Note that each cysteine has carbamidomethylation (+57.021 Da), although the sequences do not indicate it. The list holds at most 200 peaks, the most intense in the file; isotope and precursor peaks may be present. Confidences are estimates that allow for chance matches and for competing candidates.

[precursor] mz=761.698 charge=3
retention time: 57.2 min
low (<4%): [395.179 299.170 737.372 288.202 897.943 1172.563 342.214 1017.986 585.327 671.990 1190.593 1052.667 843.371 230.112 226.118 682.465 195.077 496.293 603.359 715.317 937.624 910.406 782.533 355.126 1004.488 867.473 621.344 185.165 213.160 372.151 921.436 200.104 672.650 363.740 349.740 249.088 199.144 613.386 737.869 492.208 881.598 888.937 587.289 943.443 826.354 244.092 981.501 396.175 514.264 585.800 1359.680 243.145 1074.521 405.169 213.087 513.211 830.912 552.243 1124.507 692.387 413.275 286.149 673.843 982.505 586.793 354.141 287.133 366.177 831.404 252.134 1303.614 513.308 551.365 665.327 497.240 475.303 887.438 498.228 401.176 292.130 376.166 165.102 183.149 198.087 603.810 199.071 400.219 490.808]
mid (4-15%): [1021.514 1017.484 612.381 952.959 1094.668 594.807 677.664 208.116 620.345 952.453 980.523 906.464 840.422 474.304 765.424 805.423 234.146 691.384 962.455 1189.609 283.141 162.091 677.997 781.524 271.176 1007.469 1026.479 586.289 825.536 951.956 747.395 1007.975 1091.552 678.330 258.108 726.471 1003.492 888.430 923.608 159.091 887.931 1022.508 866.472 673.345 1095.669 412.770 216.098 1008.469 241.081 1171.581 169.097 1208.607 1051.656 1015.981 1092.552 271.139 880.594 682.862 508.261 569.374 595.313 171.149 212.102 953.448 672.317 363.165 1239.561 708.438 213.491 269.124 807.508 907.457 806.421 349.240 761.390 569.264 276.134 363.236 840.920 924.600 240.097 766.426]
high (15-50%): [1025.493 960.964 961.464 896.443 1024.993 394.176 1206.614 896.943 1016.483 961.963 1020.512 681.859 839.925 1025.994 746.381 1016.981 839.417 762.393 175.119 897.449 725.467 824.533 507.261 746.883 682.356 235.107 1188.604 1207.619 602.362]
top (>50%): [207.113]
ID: SFQENWQ(+0.98)RPENTYQSVIR (98%)
Monoisotopic mass: 2282.0716 Da | Explained intensity: 60% | Backbone bonds with an ion: 14 of 17 | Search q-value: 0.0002 | Residues the ladder does not order: S1-F2, P9-E10, S15-V16
Ion assignments: y1 = 175.119, y2 = 288.202, y4 = 474.304, y5 = 602.362, y6 = 765.424, y7 = 866.472, y8 = 980.523, y10 = 1206.614, y10++ = 603.810, y11++ = 681.859, y12++ = 746.381, y13++ = 839.417, y14++ = 896.443, y15++ = 960.964, y16++ = 1024.993, b2 = 235.107, b3 = 363.165, b4 = 492.208, y2-NH3 = 271.176, y9-H2O = 1091.552, y10-H2O = 1188.604, y10-H2O++ = 594.807, y11-NH3++ = 673.345, y12-H2O++ = 737.372, y13-NH3++ = 830.912, y14-H2O++ = 887.438, y14-NH3++ = 887.931, y15-H2O++ = 951.956, y15-NH3++ = 952.453, y16-H2O++ = 1015.981, y16-NH3++ = 1016.483, a2 = 207.113, internal VI-CO = 185.165, internal NT-H2O = 198.087, internal VI = 213.160, internal NT = 216.098, internal QE-CO = 230.112, internal QE-H2O = 240.097, internal EN = 244.092, internal QE = 258.108, internal FQ = 276.134, internal Q(+0.98)R = 286.149, internal YQ = 292.130, internal QEN-H2O = 354.141, internal QEN = 372.151, imm W = 159.091, a2 13C = 208.116, y4 13C = 475.303, y10-H2O++ 13C = 595.313, y11-NH3++ 13C = 673.843, y11++ 13C = 682.356, y11++ 13C2 = 682.862, y12-H2O++ 13C = 737.869, y12++ 13C = 746.883, y6 13C = 766.426, y13++ 13C = 839.925, y13++ 13C2 = 840.422, y13++ 13C3 = 840.920, y7 13C = 867.473, y14-NH3++ 13C = 888.430, y14-NH3++ 13C2 = 888.937, y14++ 13C = 896.943, y14++ 13C2 = 897.449, y14++ 13C3 = 897.943, y15-NH3++ 13C = 952.959, y15++ 13C = 961.464, y15++ 13C2 = 961.963, y16-NH3++ 13C = 1016.981, y16-NH3++ 13C2 = 1017.484, y16-NH3++ 13C3 = 1017.986, y16++ 13C = 1025.493, y16++ 13C2 = 1025.994, y9-H2O 13C = 1092.552, y10-H2O 13C = 1189.609, y10 13C = 1207.619

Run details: Sample: Dreissena polymorpha. The peptides come from proteins digested with trypsin. Note that the instrument was Q Exactive HF.